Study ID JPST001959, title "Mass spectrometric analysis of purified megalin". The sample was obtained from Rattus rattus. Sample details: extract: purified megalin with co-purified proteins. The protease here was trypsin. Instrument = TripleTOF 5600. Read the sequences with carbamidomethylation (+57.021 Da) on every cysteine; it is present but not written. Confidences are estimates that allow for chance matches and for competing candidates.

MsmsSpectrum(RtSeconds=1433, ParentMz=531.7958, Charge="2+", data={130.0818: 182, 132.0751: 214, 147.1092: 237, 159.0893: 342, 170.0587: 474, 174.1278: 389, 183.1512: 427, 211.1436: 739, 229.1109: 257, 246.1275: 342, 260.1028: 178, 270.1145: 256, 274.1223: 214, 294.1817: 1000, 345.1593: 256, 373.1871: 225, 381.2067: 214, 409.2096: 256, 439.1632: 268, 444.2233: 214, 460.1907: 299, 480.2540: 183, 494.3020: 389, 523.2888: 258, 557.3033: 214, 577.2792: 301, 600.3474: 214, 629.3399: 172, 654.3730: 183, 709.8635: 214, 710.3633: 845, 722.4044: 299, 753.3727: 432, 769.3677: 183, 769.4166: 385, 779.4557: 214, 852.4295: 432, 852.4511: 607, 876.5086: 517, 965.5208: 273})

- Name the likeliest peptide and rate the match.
  PLVCLADFK - 0.99

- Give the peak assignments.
  a2 183.15 | b2 211.14 | y2 294.18 | int(CLA) 345.16 | y3 409.21 | int(CLAD) 460.19 | y4 480.25 | b6 654.37 | y6 753.37 | y7 852.43 | y8 965.52

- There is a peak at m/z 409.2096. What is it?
  The annotation at m/z 409.2096 is y3, which stands for the last 3 residues (DFK), charge 1+.

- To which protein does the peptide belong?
  2-Hydroxyacid oxidase 2 (Hao2, Q07523, Rattus norvegicus), residues 2 to 10.